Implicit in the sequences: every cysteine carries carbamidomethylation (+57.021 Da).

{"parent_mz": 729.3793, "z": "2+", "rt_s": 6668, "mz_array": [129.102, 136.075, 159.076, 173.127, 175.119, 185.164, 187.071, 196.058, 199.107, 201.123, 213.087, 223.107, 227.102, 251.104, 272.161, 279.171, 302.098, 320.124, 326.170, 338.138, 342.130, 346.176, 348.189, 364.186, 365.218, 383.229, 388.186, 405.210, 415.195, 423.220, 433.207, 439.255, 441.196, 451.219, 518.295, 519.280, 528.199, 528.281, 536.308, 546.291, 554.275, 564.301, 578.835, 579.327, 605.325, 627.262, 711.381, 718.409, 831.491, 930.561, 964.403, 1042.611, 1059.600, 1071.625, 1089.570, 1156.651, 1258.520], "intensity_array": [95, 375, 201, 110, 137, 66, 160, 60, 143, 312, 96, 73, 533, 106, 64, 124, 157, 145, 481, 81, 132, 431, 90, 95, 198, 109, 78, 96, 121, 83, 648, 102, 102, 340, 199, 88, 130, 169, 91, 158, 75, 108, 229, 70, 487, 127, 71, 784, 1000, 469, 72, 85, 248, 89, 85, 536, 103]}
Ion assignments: 159.076 is a2 | 173.127 is internal LS-28 | 175.119 is y1 | 187.071 is b2 | 199.107 is internal PE-28 | 201.123 is internal LS | 213.087 is internal DP | 227.102 is internal PE | 302.098 is b3 | 326.170 is internal PEV | 342.130 is internal DPE | 439.255 is internal PEVL | 441.196 is internal DPEV | 518.295 is y4 | 528.199 is b5 | 578.835 is y10(2+) | 605.325 is y5 | 627.262 is b6 | 718.409 is y6 | 831.491 is y7 | 930.561 is y8 | 1059.600 is y9 | 1156.651 is y10
Peptide: DADPEVLLSETIR (prob. 99%)
Modified residues: none; Calculated monoisotopic mass: 1456.7409 Da; Mass error: +2.1 ppm; Share of listed intensity explained: 59%; Backbone bonds with an ion: 9 of 12; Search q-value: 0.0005; Measured neutral mass: 1456.744 Da

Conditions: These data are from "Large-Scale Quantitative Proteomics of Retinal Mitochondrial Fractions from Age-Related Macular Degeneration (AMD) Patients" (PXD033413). Taxonomy: Homo sapiens. Sample conditions: material: retinal pigment epithelium, organelle-enriched fraction; clinical group: no AMD (Minnesota Grading System stage 1). Proteins were cut into peptides with trypsin. Tandem mass spectra were obtained on Orbitrap Fusion Lumos.